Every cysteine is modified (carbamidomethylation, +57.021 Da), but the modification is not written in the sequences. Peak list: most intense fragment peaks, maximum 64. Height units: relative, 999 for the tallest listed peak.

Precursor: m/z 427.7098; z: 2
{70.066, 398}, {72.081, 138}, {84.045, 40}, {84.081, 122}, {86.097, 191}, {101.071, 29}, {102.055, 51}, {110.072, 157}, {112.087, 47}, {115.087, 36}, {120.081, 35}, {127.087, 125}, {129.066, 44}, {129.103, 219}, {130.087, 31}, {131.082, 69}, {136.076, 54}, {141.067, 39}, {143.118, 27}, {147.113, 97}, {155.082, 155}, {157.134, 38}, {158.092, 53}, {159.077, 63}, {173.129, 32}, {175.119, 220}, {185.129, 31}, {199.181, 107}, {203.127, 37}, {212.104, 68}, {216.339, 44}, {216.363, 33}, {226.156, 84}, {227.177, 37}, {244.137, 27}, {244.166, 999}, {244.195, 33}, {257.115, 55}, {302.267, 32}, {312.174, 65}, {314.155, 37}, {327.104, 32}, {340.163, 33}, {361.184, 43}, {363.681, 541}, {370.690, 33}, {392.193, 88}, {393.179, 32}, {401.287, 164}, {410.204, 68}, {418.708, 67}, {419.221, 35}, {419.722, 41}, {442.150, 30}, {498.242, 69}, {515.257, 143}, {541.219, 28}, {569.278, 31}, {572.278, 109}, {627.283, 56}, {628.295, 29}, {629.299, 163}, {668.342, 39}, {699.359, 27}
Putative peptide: AGPGGPGGER (almost certain, 99%)
Modified residues: none; Precursor mass error: +1.0 ppm; Intensity explained: 35%; Cleavages seen: 7 of 9; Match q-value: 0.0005; From protein: Heat shock protein 40 (Hsp, D7FQK4); Taxon: Ectocarpus siliculosus; Precursor neutral mass: 853.405 Da; Order not fixed by the main ion series: P6-G7, G8-E9
Fragment matches:
immonium P 70.066
immonium E-18 84.045
a2 101.071
immonium E 102.055
immonium R-17 112.087
b2 129.066
y1-17 158.092
y1 175.119
int. GPG 212.104
b5 340.163
y3 361.184
y8^2 363.681
y9^2 392.193
parent-18^2 418.708
y5 515.257
y6 572.278
y7 629.299

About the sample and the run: The sample was taken from Ectocarpus siliculosus. The sample: strain: Ec32; material: histones from isolated nuclei; extract: acid-extracted histones, SDS-PAGE gel band, protease digest. Enzyme: trypsin. The instrument was Q Exactive HF-X, and the fragmentation method was HCD.